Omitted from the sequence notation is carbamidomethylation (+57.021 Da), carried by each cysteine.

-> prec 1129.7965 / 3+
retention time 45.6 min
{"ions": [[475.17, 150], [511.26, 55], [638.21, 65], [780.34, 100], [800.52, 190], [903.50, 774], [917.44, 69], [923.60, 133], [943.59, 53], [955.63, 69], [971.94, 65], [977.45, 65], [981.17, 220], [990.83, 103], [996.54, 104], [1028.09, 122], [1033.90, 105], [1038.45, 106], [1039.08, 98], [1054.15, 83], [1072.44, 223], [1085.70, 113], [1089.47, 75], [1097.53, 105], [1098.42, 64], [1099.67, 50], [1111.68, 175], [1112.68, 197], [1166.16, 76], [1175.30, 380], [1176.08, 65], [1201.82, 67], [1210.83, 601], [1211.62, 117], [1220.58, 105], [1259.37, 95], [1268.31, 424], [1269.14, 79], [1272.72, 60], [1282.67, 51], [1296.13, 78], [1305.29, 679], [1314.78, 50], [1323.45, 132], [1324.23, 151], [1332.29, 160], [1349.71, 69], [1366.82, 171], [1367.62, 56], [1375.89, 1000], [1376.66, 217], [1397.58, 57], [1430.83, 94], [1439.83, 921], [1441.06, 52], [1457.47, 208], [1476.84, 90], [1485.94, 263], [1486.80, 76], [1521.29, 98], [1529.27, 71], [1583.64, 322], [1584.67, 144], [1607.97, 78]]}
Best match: (ac)-MDEGYSQDASWDDEAEEDSDDKNRPEALK
Assignment confidence: firm
PTMs: acetylation on the N-terminus
Molecular formula: C138H203N37O61S
Calculated mass: 3386.3641 Da
Intensity explained: 43%
Cleavages seen: 15 of 28
Protein match: SAP domain-containing protein (CHLRE_13g607500v5, A0A2K3D1K3)
Position in protein: 1-29
Taxon: Chlamydomonas reinhardtii
Neutral mass: 3386.368 Da
Stretches of unproven order: S10-W11, E14-D18, S19-D21, K22-E26, A27-K29
Fragment assignments: 475.17 b4, 638.21 b5, 923.60 y16++, 955.63 y8, 981.17 y17++, 990.83 y26+++, 1033.90 y27+++, 1038.45 y18++, 1072.44 y28+++, 1166.16 y20-H2O++, 1175.30 y20++, 1210.83 y21++, 1268.31 y22++, 1272.72 y11, 1332.29 y23++, 1366.82 y24-H2O++, 1375.89 y24++, 1457.47 y25++, 1476.84 y26-H2O++, 1485.94 y26++, 1529.27 b26++, 1607.97 y28++

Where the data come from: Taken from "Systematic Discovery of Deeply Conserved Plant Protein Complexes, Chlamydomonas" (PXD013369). Material from Chlamydomonas reinhardtii was analysed. Recorded for this sample: run type: fraction series; material: whole cells; fraction: 50. For digestion, trypsin was used. The peptide ions were fragmented by CID. Fragment masses are of low resolution, good to about 0.5 m/z.